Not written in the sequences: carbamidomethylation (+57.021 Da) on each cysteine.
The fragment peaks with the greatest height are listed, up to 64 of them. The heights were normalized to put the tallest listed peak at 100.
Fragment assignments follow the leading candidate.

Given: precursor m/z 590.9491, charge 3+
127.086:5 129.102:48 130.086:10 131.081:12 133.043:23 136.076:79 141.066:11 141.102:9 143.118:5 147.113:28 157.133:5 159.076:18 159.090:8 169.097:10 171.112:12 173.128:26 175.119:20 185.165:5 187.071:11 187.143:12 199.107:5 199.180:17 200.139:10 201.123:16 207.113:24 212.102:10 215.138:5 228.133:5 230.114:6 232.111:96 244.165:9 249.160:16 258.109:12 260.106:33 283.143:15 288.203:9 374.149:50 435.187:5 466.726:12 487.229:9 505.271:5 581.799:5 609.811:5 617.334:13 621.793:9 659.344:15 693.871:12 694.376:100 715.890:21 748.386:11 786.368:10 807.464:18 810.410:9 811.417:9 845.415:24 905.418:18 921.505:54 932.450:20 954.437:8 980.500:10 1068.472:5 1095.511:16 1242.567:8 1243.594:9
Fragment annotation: y1-H2O at 129.10; y1-NH3 at 130.09; a2 at 131.08; Y immonium at 136.08; b2-H2O at 141.07; y1 at 147.11; b2 at 159.08; b3-H2O at 212.10; b3 at 230.11; internal ADA at 258.11; y8++ at 466.73; y10++ at 621.79; y7 at 845.42; y8 at 932.45; y9 at 1095.51; y10 at 1242.57
Sequence: GTADAIFYSPAHEYTK
Confidence in the match: fairly confident
PTMs: none; Formula: C81H115N19O26; Theoretical neutral mass: 1769.8261 Da; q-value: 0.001; Neutral mass: 1769.825 Da

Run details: Digestion enzyme: trypsin.